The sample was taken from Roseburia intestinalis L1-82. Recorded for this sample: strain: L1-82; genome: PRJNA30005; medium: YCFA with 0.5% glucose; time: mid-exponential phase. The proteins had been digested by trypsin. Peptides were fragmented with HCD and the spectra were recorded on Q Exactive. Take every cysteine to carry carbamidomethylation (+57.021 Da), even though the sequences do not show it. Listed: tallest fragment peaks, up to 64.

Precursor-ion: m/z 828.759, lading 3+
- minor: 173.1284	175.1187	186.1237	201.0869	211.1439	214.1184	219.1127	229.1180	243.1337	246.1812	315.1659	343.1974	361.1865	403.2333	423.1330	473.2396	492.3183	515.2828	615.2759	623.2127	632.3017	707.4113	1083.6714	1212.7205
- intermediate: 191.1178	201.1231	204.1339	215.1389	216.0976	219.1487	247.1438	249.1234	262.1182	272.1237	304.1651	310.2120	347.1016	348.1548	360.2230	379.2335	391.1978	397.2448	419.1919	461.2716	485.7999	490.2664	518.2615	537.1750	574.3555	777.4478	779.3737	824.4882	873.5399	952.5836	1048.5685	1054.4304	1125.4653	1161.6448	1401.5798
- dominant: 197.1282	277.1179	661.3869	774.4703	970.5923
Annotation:
- 246.1812: y2+ +VK
- 360.2230: y3+ +N
- 461.2716: y4+ +T
- 574.3555: y5+ +L
- 661.3869: y6+ +S
- 774.4703: y7+ +L
- 873.5399: y8+ +V
- 970.5923: y9+ +P
- 485.7999: y9++
- 1083.6714: y10+ +I
- 1212.7205: y11+ +E
- 272.1237: b3+ +AAE
- 419.1919: b4+ +F
- 518.2615: b5+ +V
- 632.3017: b6+ +N
- 779.3737: b7+ +F
- 1054.4304: b9+ +CD
- 1125.4653: b10+ +A
- 1401.5798: b12+ +FE
- 343.1974: y3-NH3+
- 952.5836: y9-H2O+
- 615.2759: b6-NH3+
- 391.1978: a4+
- 490.2664: a5+
- 173.1284: LS-CO internal
- 186.1237: VN-CO internal
- 191.1178: AF-CO internal
- 197.1282: PV internal
- 201.0869: AE internal
- 201.1231: LS internal
- 211.1439: IP internal
- 214.1184: VN internal
- 215.1389: LT internal
- 216.0976: TN internal
- 219.1127: AF internal
- 219.1487: FV-CO internal
- 243.1337: EI internal
- 247.1438: FV internal
- 249.1234: EF-CO internal
- 262.1182: NF internal
- 277.1179: EF internal
- 310.2120: IPV internal
- 315.1659: TNV internal
- 347.1016: CDA internal
- 348.1548: AEF internal
- 361.1865: FVN internal
- 397.2448: PVLS internal
- 423.1330: FCD internal
- 537.1750: NFCD internal
First choice: AAEFVNFCDAFEIPVLSLTNVK
Chance of being right: 99%
Not ruled out: none
Mods: only the fixed ones | Theoretical neutral mass: 2483.2406 Da | Explained intensity: 85% | Cleavages seen: 17 of 21 | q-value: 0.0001